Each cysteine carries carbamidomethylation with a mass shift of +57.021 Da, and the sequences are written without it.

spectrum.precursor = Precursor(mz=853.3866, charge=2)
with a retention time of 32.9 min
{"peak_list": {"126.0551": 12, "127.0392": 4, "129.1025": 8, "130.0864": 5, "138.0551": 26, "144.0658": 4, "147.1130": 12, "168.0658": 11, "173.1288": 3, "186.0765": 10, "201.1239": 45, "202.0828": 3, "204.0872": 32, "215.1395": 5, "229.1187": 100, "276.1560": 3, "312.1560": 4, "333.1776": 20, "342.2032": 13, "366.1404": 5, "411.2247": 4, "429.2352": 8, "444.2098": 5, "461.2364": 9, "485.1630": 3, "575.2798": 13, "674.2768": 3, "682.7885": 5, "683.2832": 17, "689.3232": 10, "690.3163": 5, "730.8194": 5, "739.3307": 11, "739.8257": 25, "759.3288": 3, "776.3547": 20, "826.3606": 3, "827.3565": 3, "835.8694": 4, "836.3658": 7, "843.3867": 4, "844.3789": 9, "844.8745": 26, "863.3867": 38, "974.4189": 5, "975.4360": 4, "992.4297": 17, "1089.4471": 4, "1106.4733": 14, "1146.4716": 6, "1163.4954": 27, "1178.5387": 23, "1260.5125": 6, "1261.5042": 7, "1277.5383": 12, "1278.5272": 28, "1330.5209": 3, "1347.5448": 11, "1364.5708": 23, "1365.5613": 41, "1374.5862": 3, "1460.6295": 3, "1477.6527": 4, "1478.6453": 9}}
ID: VEISNGNESSNNQGEK
How sure: confident, 99%
Could also be: -
Chemical formula: C66H108N22O31
Precursor error: +2.1 ppm
Share of listed intensity explained: 64%
Bonds covered: 14 of 15
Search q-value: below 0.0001
Protein match: RRM domain-containing protein (101746268, A0A8R2AXT0)
Residues: 243-258
Organism: Bombyx mori
Observed mass: 1704.759 Da
Fragment assignments:
| m/z | ion |
|---|---|
| 129.1025 | y1-H2O |
| 130.0864 | y1-NH3 |
| 147.1130 | y1 |
| 201.1239 | a2 |
| 202.0828 | int. SN |
| 229.1187 | b2 |
| 276.1560 | y2 |
| 333.1776 | y3 |
| 342.2032 | b3 |
| 411.2247 | b4-H2O |
| 429.2352 | b4 |
| 444.2098 | y4-NH3 |
| 461.2364 | y4 |
| 575.2798 | y5 |
| 674.2768 | y13-NH3++ |
| 682.7885 | y13++ |
| 689.3232 | y6 |
| 730.8194 | y14-NH3++ |
| 739.3307 | y14++ |
| 759.3288 | y7-NH3 |
| 776.3547 | y7 |
| 826.3606 | b8-NH3 |
| 827.3565 | b8-NH3 isotope |
| 843.3867 | b8 |
| 844.3789 | prec-H2O++ |
| 844.8745 | prec-NH3++ |
| 863.3867 | y8 |
| 974.4189 | y9-H2O |
| 992.4297 | y9 |
| 1089.4471 | y10-NH3 |
| 1106.4733 | y10 |
| 1146.4716 | y11-NH3 |
| 1163.4954 | y11 |
| 1260.5125 | y12-NH3 |
| 1277.5383 | y12 |
| 1347.5448 | y13-NH3 |
| 1364.5708 | y13 |
| 1460.6295 | y14-NH3 |
| 1477.6527 | y14 |

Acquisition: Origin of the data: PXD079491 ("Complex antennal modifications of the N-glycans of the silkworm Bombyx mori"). The sample was taken from Bombyx mori. Sample conditions: extract: HILIC glycopeptide enrichment, trypsin in-solution digest. The peptides come from proteins digested with trypsin. Which instrument and fragmentation? Q Exactive HF and HCD.